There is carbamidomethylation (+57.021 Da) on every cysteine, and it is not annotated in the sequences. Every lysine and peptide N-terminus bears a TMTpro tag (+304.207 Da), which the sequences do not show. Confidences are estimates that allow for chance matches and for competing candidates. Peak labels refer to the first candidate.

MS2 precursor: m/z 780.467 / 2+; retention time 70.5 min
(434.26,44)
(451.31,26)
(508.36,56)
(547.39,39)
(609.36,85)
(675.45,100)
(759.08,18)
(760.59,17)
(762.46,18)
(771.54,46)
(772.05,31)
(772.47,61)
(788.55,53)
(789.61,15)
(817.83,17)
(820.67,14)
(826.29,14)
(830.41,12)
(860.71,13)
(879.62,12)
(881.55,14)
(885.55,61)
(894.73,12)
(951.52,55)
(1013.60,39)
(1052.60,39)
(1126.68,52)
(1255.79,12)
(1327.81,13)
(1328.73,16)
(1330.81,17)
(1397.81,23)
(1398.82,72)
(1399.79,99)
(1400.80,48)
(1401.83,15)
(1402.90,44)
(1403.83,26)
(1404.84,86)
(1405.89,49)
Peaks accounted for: {"434.26": "b1", "451.31": "y1", "508.36": "y2", "547.39": "b2", "609.36": "y3", "675.45": "b3", "771.54": "precursor-H2O^2", "772.47": "y4", "788.55": "b4", "789.61": "b4 13C", "885.55": "y5", "951.52": "b5", "1013.60": "y6", "1052.60": "b6", "1126.68": "y7"}
Proposed peptide: ELQLYTGK (prob. 0.99)
Chemical formula: C59[13C]14H120N12[15N]4O20
Theoretical neutral mass: 1558.9216 Da
Matched intensity: 52%
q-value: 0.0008
Precursor neutral mass: 1558.919 Da
Residues whose order the peaks leave open: none

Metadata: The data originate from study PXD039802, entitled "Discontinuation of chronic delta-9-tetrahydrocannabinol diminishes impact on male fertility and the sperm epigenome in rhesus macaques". The sample originates from Macaca mulatta. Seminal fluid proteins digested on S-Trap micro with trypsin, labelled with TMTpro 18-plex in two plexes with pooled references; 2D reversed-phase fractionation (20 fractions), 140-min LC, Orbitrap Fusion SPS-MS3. Sample conditions: run type: fraction series; material: seminal fluid; mixed conditions: pre-THC, moderate THC, heavy THC and post-discontinuation samples plus pooled reference. Protein cleavage by trypsin. The instrument in this experiment was Orbitrap Fusion. Fragment tolerance: 0.5 m/z.